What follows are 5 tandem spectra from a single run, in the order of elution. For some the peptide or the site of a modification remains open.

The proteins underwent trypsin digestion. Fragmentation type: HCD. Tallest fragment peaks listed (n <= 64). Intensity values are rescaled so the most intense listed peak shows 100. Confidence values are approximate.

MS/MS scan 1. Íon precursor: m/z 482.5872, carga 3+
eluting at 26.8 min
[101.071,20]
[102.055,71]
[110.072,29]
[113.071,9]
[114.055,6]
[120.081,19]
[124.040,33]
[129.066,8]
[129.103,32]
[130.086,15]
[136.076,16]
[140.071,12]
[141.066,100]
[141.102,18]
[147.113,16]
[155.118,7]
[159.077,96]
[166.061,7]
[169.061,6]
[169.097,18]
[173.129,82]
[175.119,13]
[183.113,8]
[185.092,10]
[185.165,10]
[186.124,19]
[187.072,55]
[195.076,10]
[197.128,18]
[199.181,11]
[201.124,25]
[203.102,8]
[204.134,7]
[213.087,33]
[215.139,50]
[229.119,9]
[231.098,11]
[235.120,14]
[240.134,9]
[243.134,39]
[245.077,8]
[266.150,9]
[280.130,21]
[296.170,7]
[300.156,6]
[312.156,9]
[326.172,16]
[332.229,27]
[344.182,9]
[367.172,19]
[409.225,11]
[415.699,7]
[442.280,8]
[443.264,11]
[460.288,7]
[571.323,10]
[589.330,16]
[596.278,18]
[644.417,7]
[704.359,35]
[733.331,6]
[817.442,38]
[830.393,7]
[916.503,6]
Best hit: GELETVLDEQK[+57.0215]K, 75%
Precursor neutral mass: 1444.740 Da
Assigned peaks:
[101.071,20] [immonium Q]
[102.055,71] [immonium E]
[110.072,29] [n/a]
[113.071,9] [n/a]
[114.055,6] [n/a]
[120.081,19] [n/a]
[124.040,33] [n/a]
[129.066,8] [n/a]
[129.103,32] [y1-H2O]
[130.086,15] [y1-NH3]
[136.076,16] [n/a]
[140.071,12] [n/a]
[141.066,100] [n/a]
[141.102,18] [n/a]
[147.113,16] [y1]
[155.118,7] [n/a]
[159.077,96] [a2]
[166.061,7] [n/a]
[169.061,6] [b2-H2O]
[169.097,18] [n/a]
[173.129,82] [n/a]
[175.119,13] [n/a]
[183.113,8] [n/a]
[185.092,10] [n/a]
[185.165,10] [n/a]
[186.124,19] [n/a]
[187.072,55] [b2]
[195.076,10] [n/a]
[197.128,18] [n/a]
[199.181,11] [n/a]
[201.124,25] [n/a]
[203.102,8] [n/a]
[204.134,7] [n/a]
[213.087,33] [n/a]
[215.139,50] [n/a]
[229.119,9] [n/a]
[231.098,11] [n/a]
[235.120,14] [n/a]
[240.134,9] [n/a]
[243.134,39] [n/a]
[245.077,8] [n/a]
[266.150,9] [n/a]
[280.130,21] [n/a]
[296.170,7] [n/a]
[300.156,6] [b3]
[312.156,9] [n/a]
[326.172,16] [internal-LET-H2O]
[332.229,27] [y2]
[344.182,9] [internal-LET]
[367.172,19] [n/a]
[409.225,11] [y6 2+]
[415.699,7] [n/a]
[442.280,8] [y3-H2O]
[443.264,11] [y3-NH3]
[460.288,7] [y3]
[571.323,10] [y4-H2O]
[589.330,16] [y4]
[596.278,18] [n/a]
[644.417,7] [n/a]
[704.359,35] [y5]
[733.331,6] [n/a]
[817.442,38] [y6]
[830.393,7] [n/a]
[916.503,6] [y7]

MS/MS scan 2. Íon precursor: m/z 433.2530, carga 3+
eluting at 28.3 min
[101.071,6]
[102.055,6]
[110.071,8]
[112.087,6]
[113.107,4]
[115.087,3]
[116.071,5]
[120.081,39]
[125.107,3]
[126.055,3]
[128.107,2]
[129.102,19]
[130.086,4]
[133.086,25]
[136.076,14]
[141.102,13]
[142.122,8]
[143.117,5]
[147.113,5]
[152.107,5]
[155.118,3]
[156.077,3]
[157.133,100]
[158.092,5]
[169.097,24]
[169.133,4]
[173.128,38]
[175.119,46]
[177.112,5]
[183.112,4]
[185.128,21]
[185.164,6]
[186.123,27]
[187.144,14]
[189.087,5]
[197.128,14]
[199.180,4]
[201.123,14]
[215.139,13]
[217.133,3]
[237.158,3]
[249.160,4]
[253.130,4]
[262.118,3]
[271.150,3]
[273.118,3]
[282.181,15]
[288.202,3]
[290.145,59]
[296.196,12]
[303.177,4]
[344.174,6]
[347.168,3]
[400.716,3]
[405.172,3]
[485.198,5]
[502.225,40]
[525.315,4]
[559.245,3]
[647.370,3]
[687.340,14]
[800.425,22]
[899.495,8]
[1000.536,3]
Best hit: AILTVLK[+57.0215]PDDR, 75%
Precursor neutral mass: 1296.737 Da
Assigned peaks:
[101.071,6] [n/a]
[102.055,6] [n/a]
[110.071,8] [n/a]
[112.087,6] [immonium R-NH3]
[113.107,4] [n/a]
[115.087,3] [n/a]
[116.071,5] [n/a]
[120.081,39] [n/a]
[125.107,3] [n/a]
[126.055,3] [n/a]
[128.107,2] [n/a]
[129.102,19] [n/a]
[130.086,4] [n/a]
[133.086,25] [n/a]
[136.076,14] [n/a]
[141.102,13] [n/a]
[142.122,8] [n/a]
[143.117,5] [n/a]
[147.113,5] [n/a]
[152.107,5] [n/a]
[155.118,3] [n/a]
[156.077,3] [n/a]
[157.133,100] [a2]
[158.092,5] [y1-NH3]
[169.097,24] [n/a]
[169.133,4] [n/a]
[173.128,38] [internal-TV-CO]
[175.119,46] [y1]
[177.112,5] [n/a]
[183.112,4] [internal-TV-H2O]
[185.128,21] [b2]
[185.164,6] [n/a]
[186.123,27] [n/a]
[187.144,14] [internal-LT-CO]
[189.087,5] [n/a]
[197.128,14] [internal-LT-H2O]
[199.180,4] [n/a]
[201.123,14] [internal-TV]
[215.139,13] [internal-LT]
[217.133,3] [n/a]
[237.158,3] [n/a]
[249.160,4] [n/a]
[253.130,4] [n/a]
[262.118,3] [n/a]
[271.150,3] [n/a]
[273.118,3] [y2-NH3]
[282.181,15] [n/a]
[288.202,3] [n/a]
[290.145,59] [y2]
[296.196,12] [n/a]
[303.177,4] [n/a]
[344.174,6] [y5 2+]
[347.168,3] [n/a]
[400.716,3] [y6 2+]
[405.172,3] [y3]
[485.198,5] [y4-NH3]
[502.225,40] [y4]
[525.315,4] [n/a]
[559.245,3] [n/a]
[647.370,3] [n/a]
[687.340,14] [y5]
[800.425,22] [y6]
[899.495,8] [y7]
[1000.536,3] [y8]

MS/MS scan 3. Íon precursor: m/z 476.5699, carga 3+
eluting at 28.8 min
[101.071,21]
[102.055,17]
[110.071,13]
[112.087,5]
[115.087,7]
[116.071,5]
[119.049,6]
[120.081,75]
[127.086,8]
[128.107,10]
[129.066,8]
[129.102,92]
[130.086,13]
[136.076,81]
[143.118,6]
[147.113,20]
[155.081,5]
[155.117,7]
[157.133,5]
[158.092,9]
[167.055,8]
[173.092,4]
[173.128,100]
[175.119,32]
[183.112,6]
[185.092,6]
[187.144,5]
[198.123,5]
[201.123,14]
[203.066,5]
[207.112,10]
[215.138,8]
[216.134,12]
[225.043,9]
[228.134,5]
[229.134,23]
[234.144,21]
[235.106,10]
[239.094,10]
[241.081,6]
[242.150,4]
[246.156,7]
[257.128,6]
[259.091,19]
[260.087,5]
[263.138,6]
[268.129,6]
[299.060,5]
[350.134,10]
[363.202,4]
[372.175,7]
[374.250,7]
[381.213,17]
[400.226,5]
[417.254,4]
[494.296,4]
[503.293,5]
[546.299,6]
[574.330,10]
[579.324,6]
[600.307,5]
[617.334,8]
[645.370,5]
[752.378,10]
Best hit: AGVYADYAAEK[+43.0058]AR, 70%
Precursor neutral mass: 1426.688 Da
Assigned peaks:
[101.071,21] [a2]
[102.055,17] [immonium E]
[110.071,13] [n/a]
[112.087,5] [immonium R-NH3]
[115.087,7] [n/a]
[116.071,5] [n/a]
[119.049,6] [n/a]
[120.081,75] [n/a]
[127.086,8] [n/a]
[128.107,10] [n/a]
[129.066,8] [b2]
[129.102,92] [n/a]
[130.086,13] [n/a]
[136.076,81] [immonium Y]
[143.118,6] [n/a]
[147.113,20] [n/a]
[155.081,5] [n/a]
[155.117,7] [n/a]
[157.133,5] [n/a]
[158.092,9] [y1-NH3]
[167.055,8] [n/a]
[173.092,4] [n/a]
[173.128,100] [n/a]
[175.119,32] [y1]
[183.112,6] [n/a]
[185.092,6] [n/a]
[187.144,5] [n/a]
[198.123,5] [n/a]
[201.123,14] [n/a]
[203.066,5] [n/a]
[207.112,10] [n/a]
[215.138,8] [n/a]
[216.134,12] [n/a]
[225.043,9] [n/a]
[228.134,5] [b3]
[229.134,23] [n/a]
[234.144,21] [n/a]
[235.106,10] [n/a]
[239.094,10] [n/a]
[241.081,6] [n/a]
[242.150,4] [n/a]
[246.156,7] [y2]
[257.128,6] [n/a]
[259.091,19] [n/a]
[260.087,5] [n/a]
[263.138,6] [n/a]
[268.129,6] [n/a]
[299.060,5] [n/a]
[350.134,10] [internal-YAD]
[363.202,4] [n/a]
[372.175,7] [n/a]
[374.250,7] [n/a]
[381.213,17] [n/a]
[400.226,5] [y3-NH3]
[417.254,4] [y3]
[494.296,4] [n/a]
[503.293,5] [n/a]
[546.299,6] [y4]
[574.330,10] [n/a]
[579.324,6] [n/a]
[600.307,5] [y5-NH3]
[617.334,8] [y5]
[645.370,5] [n/a]
[752.378,10] [n/a]

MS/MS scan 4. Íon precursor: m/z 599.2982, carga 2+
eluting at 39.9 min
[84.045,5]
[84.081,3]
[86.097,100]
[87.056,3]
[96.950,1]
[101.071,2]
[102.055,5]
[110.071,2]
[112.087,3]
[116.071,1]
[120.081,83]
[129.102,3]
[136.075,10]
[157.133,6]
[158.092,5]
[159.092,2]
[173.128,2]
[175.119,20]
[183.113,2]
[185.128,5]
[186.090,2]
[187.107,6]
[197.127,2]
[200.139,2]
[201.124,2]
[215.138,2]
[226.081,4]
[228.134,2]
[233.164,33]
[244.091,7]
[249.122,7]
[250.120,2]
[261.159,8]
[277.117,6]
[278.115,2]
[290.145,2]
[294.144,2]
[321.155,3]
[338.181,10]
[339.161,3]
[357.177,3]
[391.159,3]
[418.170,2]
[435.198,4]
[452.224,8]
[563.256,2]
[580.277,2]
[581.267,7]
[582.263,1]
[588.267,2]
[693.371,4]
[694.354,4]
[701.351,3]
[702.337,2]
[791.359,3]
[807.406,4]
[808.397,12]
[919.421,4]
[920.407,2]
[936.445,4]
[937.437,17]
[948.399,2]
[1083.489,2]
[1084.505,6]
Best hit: IFENLQ[+0.9840]NYR, 50%; or LFENLQ[+0.9840]NYR, 50%
Leucine and isoleucine cannot be told apart here.
Precursor neutral mass: 1196.582 Da
Assigned peaks (top candidate):
[84.045,5] [immonium E-H2O]
[84.081,3] [n/a]
[86.097,100] [immonium L/I]
[87.056,3] [immonium N]
[96.950,1] [n/a]
[101.071,2] [n/a]
[102.055,5] [immonium E]
[110.071,2] [n/a]
[112.087,3] [immonium R-NH3]
[116.071,1] [n/a]
[120.081,83] [immonium F]
[129.102,3] [n/a]
[136.075,10] [immonium Y]
[157.133,6] [n/a]
[158.092,5] [y1-NH3]
[159.092,2] [n/a]
[173.128,2] [n/a]
[175.119,20] [y1]
[183.113,2] [n/a]
[185.128,5] [n/a]
[186.090,2] [n/a]
[187.107,6] [n/a]
[197.127,2] [n/a]
[200.139,2] [internal-NL-CO]
[201.124,2] [n/a]
[215.138,2] [n/a]
[226.081,4] [internal-EN-H2O]
[228.134,2] [internal-NL]
[233.164,33] [a2]
[244.091,7] [internal-EN]
[249.122,7] [internal-FE-CO]
[250.120,2] [internal-NY-CO]
[261.159,8] [b2]
[277.117,6] [internal-FE]
[278.115,2] [internal-NY]
[290.145,2] [n/a]
[294.144,2] [n/a]
[321.155,3] [y2-NH3]
[338.181,10] [y2]
[339.161,3] [n/a]
[357.177,3] [internal-ENL]
[391.159,3] [internal-FEN]
[418.170,2] [n/a]
[435.198,4] [y3-NH3]
[452.224,8] [y3]
[563.256,2] [y4-H2O]
[580.277,2] [n/a]
[581.267,7] [y4]
[582.263,1] [n/a]
[588.267,2] [n/a]
[693.371,4] [n/a]
[694.354,4] [y5]
[701.351,3] [n/a]
[702.337,2] [n/a]
[791.359,3] [y6-NH3]
[807.406,4] [n/a]
[808.397,12] [y6]
[919.421,4] [y7-H2O]
[920.407,2] [y7-NH3]
[936.445,4] [n/a]
[937.437,17] [y7]
[948.399,2] [n/a]
[1083.489,2] [n/a]
[1084.505,6] [y8]

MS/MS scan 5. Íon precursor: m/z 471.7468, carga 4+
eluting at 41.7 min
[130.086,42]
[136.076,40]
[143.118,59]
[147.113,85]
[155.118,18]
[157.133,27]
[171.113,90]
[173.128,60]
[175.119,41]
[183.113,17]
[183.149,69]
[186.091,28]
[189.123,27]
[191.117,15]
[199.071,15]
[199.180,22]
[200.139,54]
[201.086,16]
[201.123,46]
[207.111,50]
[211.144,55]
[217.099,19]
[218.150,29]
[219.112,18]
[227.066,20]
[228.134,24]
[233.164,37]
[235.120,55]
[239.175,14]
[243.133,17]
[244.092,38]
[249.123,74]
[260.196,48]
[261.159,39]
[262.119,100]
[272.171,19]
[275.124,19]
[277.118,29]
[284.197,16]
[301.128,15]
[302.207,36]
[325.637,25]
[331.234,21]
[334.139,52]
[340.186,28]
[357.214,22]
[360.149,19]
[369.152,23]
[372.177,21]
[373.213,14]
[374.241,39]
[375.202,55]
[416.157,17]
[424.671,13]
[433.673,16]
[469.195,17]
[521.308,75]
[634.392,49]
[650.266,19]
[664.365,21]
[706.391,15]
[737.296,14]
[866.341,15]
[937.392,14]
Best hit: LSPHHYDSEAILFNIK, 90%
Modified residues: none; Monoisotopic mass: 1882.9577 Da; Mass error: +0.2 ppm; Matched intensity: 32%; Backbone bonds with an ion: 6 of 15; Precursor neutral mass: 1882.958 Da; Termini: one end was not made by the enzyme
Assigned peaks:
[130.086,42] [y1-NH3]
[136.076,40] [immonium Y]
[143.118,59] [n/a]
[147.113,85] [y1]
[155.118,18] [n/a]
[157.133,27] [n/a]
[171.113,90] [n/a]
[173.128,60] [a2]
[175.119,41] [n/a]
[183.113,17] [b2-H2O]
[183.149,69] [n/a]
[186.091,28] [n/a]
[189.123,27] [n/a]
[191.117,15] [n/a]
[199.071,15] [n/a]
[199.180,22] [n/a]
[200.139,54] [n/a]
[201.086,16] [n/a]
[201.123,46] [b2]
[207.111,50] [n/a]
[211.144,55] [n/a]
[217.099,19] [n/a]
[218.150,29] [n/a]
[219.112,18] [n/a]
[227.066,20] [n/a]
[228.134,24] [n/a]
[233.164,37] [n/a]
[235.120,55] [n/a]
[239.175,14] [n/a]
[243.133,17] [n/a]
[244.092,38] [n/a]
[249.123,74] [n/a]
[260.196,48] [y2]
[261.159,39] [y4 2+]
[262.119,100] [n/a]
[272.171,19] [n/a]
[275.124,19] [n/a]
[277.118,29] [n/a]
[284.197,16] [n/a]
[301.128,15] [n/a]
[302.207,36] [n/a]
[325.637,25] [n/a]
[331.234,21] [n/a]
[334.139,52] [n/a]
[340.186,28] [n/a]
[357.214,22] [y3-NH3]
[360.149,19] [n/a]
[369.152,23] [n/a]
[372.177,21] [internal-PHH]
[373.213,14] [n/a]
[374.241,39] [y3]
[375.202,55] [internal-LFN]
[416.157,17] [internal-HYD]
[424.671,13] [n/a]
[433.673,16] [n/a]
[469.195,17] [n/a]
[521.308,75] [y4]
[634.392,49] [y5]
[650.266,19] [internal-PHHYD]
[664.365,21] [n/a]
[706.391,15] [n/a]
[737.296,14] [internal-PHHYDS]
[866.341,15] [n/a]
[937.392,14] [n/a]